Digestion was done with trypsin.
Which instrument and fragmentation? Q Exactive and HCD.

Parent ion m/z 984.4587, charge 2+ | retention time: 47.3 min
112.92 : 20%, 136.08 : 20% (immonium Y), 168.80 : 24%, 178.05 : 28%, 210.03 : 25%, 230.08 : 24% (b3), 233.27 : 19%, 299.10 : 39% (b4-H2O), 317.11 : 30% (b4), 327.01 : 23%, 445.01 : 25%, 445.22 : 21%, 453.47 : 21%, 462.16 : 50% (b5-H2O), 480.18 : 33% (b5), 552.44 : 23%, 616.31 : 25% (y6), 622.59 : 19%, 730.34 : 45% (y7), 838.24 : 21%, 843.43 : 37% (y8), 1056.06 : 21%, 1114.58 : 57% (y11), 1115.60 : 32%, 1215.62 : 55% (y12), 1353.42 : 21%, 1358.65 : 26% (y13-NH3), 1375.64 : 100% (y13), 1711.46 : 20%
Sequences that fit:
1. DGGSYIC(cam)TGTLLNNGNSPK (99%)
PTMs: carbamidomethylation on C7; Formula: C81H130N24O31S; Calculated mass: 1966.9055 Da; Share of listed intensity explained: 60%; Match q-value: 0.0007; Observed mass: 1966.903 Da